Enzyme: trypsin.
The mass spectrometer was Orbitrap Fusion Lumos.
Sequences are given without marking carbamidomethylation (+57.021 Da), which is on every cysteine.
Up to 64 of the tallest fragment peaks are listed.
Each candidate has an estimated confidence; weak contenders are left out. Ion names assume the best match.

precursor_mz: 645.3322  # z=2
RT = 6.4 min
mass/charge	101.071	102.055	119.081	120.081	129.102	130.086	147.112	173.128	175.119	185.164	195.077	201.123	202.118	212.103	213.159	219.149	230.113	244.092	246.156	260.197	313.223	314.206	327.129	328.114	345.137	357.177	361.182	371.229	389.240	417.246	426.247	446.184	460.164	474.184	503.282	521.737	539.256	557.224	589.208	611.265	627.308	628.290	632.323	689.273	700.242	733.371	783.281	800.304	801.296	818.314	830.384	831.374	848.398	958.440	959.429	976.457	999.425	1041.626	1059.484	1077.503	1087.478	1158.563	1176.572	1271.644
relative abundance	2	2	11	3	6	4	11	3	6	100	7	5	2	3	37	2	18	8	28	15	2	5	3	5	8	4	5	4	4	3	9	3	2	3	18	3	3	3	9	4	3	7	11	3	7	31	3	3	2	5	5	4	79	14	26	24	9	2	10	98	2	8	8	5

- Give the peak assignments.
  101.07 is Imm-Q, 102.06 is Imm-E, 129.10 is y1-H2O, 130.09 is y1-NH3, 147.11 is y1, 173.13 is internal VT-CO, 185.16 is a2, 201.12 is internal VT, 202.12 is internal TQ-CO, 212.10 is internal TQ-H2O, 213.16 is b2, 230.11 is internal TQ, 244.09 is internal QD, 260.20 is y2, 314.21 is b3, 327.13 is internal TQD-H2O, 345.14 is internal TQD, 357.18 is internal NEL, 371.23 is y3-H2O, 389.24 is y3, 446.18 is internal TQDT, 460.16 is internal DTEN, 474.18 is internal QDTE, 503.28 is y4, 539.26 is y9++, 632.32 is y5, 733.37 is y6, 830.38 is y7-H2O, 831.37 is y7-NH3, 848.40 is y7, 958.44 is y8-H2O, 959.43 is y8-NH3, 976.46 is y8, 1059.48 is y9-H2O, 1077.50 is y9, 1158.56 is y10-H2O, 1176.57 is y10

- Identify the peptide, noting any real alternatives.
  {"LVTQDTENELK": "almost certain, 99%"}

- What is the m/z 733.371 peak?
  The peak at m/z 733.371 is the ion y6, which here means the last 6 residues (TENELK), charge 1+.

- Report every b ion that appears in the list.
  b2 and b3.

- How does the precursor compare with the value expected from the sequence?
  The deviation from the calculated m/z of 645.3328 is -0.9 ppm.

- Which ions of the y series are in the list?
  y1, y2, y3, y4, y5, y6, y7, y8, y9 and y10.